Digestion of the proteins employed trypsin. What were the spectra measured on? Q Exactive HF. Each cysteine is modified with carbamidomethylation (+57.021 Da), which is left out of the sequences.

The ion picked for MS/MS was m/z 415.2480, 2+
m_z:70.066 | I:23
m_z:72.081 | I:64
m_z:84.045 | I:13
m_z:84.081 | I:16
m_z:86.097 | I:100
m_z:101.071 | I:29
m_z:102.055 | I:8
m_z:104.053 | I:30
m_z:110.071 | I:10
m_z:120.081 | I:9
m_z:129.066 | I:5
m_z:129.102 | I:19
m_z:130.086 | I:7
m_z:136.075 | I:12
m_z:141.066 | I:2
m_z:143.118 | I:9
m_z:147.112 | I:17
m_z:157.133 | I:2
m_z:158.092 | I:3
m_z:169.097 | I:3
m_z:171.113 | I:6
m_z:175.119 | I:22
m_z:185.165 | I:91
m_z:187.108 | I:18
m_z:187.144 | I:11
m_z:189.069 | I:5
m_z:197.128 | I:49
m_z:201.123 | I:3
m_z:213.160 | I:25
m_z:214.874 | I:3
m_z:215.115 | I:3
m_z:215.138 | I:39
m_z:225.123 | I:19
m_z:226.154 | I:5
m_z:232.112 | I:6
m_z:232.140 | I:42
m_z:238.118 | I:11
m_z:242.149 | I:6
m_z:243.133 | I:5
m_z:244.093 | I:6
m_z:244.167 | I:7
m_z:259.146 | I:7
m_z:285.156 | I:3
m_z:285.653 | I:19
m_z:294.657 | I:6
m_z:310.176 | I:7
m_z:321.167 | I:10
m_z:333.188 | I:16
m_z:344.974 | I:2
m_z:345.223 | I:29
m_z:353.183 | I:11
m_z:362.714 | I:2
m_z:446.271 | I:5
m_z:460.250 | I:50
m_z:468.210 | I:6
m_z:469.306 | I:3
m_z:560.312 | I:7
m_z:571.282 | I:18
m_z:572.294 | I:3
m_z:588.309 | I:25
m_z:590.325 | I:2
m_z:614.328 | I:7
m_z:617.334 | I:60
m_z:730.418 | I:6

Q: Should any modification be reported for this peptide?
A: None.

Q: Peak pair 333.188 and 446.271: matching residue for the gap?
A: Difference 113.083, in line with leucine or isoleucine (L/I) (residue mass 113.084).

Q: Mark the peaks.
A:
y1 +R	175.119
y3 +AS	333.188
y4 +I	446.271
y5 +N	560.312
y6 +G	617.334
y7 +L	730.418
b2 +VL	213.160
y1-NH3	158.092
a2	185.165
internal LGN	285.156
immonium V	72.081
immonium L/I	86.097

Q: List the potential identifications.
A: {"VLGNIASR": "high"}

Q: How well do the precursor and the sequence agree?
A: Theory gives m/z 415.2482; the error is then -0.4 ppm.

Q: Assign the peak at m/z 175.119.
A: m/z 175.119, ion y1, the last residue (R), charge 1+.